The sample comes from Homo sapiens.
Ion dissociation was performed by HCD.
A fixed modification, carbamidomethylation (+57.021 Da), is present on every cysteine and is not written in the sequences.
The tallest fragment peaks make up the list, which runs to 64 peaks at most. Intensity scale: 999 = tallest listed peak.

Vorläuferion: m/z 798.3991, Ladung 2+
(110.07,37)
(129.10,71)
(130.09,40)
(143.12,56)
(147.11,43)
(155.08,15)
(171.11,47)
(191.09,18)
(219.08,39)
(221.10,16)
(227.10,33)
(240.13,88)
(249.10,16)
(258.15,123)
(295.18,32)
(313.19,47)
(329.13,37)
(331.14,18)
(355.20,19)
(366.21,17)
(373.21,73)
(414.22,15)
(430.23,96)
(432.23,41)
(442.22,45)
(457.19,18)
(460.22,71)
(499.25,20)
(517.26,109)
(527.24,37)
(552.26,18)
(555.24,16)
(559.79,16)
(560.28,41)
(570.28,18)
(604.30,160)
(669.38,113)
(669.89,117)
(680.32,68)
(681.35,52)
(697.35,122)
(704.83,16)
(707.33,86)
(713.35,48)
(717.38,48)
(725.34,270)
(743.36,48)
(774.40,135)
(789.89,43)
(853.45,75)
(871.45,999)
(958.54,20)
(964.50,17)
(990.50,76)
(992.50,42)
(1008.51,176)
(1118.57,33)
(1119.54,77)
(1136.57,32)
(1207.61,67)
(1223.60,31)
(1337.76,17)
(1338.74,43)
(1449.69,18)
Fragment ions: {"y9": 871.45, "b7": 725.34, "y10": 1008.51, "y6": 604.30, "y8": 774.40, "b3": 258.15, "a7": 697.35, "y5": 517.26, "y4": 430.23, "b3-H2O": 240.13, "b7-H2O": 707.33, "y11-NH3": 1119.54, "y10-H2O": 990.50, "y9-H2O": 853.45, "y3": 373.21, "b5": 460.22, "y1-H2O": 129.10, "y12": 1207.61, "a2": 143.12, "y14++": 713.35, "y7": 717.38, "b2": 171.11, "b5-H2O": 442.22, "y1": 147.11, "b10": 992.50, "a5": 432.23, "y11-NH3++": 560.28, "y1-NH3": 130.09, "internal-SM": 219.08, "H immonium": 110.07, "y11-H2O": 1118.57, "internal-PE": 227.10, "y11": 1136.57, "b13": 1223.60, "y5-H2O": 499.25, "y3-H2O": 355.20, "internal-SM-CO": 191.09, "b15": 1449.69, "internal-MAQ": 331.14, "b6-H2O": 570.28, "a10": 964.50, "y14-NH3++": 704.83, "y11-H2O++": 559.79, "internal-PG": 155.08}
Putative IDs: {"GLSMAQHPGLSSGPEK": "99%"}
Calculated mass: 1594.7773 Da; Matched intensity: 82%; Protein match: rRNA methyltransferase 1, mitochondrial (MRM1, Q6IN84); Location: 332-347; Organism: Homo sapiens